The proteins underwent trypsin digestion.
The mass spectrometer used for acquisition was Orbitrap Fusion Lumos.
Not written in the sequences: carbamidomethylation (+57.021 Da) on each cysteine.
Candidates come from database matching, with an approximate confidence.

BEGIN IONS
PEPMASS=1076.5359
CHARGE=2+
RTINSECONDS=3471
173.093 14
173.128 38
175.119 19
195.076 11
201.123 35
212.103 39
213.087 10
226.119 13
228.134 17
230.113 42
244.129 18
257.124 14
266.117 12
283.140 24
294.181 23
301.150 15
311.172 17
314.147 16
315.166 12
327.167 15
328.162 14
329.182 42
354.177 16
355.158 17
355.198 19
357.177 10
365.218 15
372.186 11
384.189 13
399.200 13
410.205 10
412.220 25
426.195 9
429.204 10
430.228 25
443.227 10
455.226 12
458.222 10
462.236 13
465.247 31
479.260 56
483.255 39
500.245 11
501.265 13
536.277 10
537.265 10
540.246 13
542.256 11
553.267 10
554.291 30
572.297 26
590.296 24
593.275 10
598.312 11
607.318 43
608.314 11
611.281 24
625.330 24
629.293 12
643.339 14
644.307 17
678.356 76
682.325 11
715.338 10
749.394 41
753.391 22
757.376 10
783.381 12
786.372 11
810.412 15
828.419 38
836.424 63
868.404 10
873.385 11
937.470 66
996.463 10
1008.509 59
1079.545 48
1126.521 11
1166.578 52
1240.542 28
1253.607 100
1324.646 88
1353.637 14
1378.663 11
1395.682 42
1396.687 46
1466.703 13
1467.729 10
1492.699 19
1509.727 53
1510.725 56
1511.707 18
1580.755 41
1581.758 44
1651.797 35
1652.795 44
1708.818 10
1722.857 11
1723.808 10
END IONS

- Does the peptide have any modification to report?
  No reportable modification.

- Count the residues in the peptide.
  Residues: 23.

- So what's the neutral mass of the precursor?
  Neutral mass: 2151.057 Da; formula: (m/z − 1.00728) × 2.

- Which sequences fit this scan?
  TVQTAAANAASSAATSAAQNAFK
Posterior probability: 0.99

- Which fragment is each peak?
  1253.607 (y13), 1324.646 (y14), 678.356 (y6), 937.470 (y9), 836.424 (y8), 1008.509 (y10), 1510.725 (y16 13C), 479.260 (y4), 1509.727 (y16), 1166.578 (y12), 1079.545 (y11), 1396.687 (y15 13C), 1652.795 (y18 13C), 1581.758 (y17 13C), 607.318 (y5), 329.182 (b3), 1395.682 (y15), 230.113 (int(QT)), 749.394 (y7), 1580.755 (y17), 212.103 (int(QT-H2O)), 483.255 (b5-H2O), 173.128 (a2), 828.419 (b9), 201.123 (b2), 1651.797 (y18), 554.291 (b6-H2O), 572.297 (b6), 430.228 (b4), 412.220 (b4-H2O), 590.296 (y5-NH3), 283.140 (int(QTA-H2O)), 625.330 (b7-H2O), 294.181 (y2), 1492.699 (y16-NH3), 244.129 (int(TAA)), 228.134 (int(VQ)), 311.172 (b3-H2O), 314.147 (int(AQN)), 365.218 (y3), 301.150 (int(QTA)), 810.412 (b9-H2O), 643.339 (b7), 173.093 (int(TA)), 328.162 (int(AAAN)), 257.124 (int(AAN)), 501.265 (b5), 462.236 (y4-NH3), 226.119 (int(TAA-H2O)), 315.166 (int(TAAA)), 372.186 (int(QTAA)), 1378.663 (y15-NH3), 757.376 (b8)

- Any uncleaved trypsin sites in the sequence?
  No site was missed.

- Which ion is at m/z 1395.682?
  That peak, m/z 1395.682, is y15: the last 15 residues (AASSAATSAAQNAFK), charge 1+.

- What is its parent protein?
  Secretory carrier-associated membrane protein (SCAMP1, A0A6J2E4J1), residues 312 to 334.